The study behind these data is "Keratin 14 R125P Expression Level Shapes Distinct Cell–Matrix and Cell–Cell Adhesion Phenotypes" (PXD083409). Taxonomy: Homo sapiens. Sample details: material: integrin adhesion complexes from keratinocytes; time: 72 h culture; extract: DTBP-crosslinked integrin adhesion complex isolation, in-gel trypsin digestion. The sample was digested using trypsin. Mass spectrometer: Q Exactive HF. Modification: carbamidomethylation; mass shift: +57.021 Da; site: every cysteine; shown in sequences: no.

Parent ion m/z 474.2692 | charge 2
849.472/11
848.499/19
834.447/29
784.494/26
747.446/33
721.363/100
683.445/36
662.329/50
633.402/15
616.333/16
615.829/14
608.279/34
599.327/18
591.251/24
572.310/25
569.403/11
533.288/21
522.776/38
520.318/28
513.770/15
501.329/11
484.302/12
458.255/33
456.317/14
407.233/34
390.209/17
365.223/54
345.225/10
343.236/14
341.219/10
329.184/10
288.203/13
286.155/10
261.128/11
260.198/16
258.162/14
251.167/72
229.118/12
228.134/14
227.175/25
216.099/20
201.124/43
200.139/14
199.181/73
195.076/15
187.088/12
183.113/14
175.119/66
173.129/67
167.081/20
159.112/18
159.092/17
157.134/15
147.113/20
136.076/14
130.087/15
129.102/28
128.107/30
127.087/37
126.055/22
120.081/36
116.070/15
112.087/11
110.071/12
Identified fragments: 175.119 y1 | 390.209 y3 | 608.279 y4 | 721.363 y5 | 834.447 y6 | 227.175 b2 | 286.155 y2-NH3 | 591.251 y4-NH3 | 199.181 a2 | 112.087 imm(R-NH3) | 159.092 imm(W)
Assignment: LLLW[+31.9898]SQR
Probability: 90%
Modifications: dioxidation on W4
Elemental formula: C43H70N12O12
Bonds covered: 5 of 6
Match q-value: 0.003
Source protein: Plectin (PLEC, Q15149)
Position in protein: 301-307
Measured neutral mass: 946.524 Da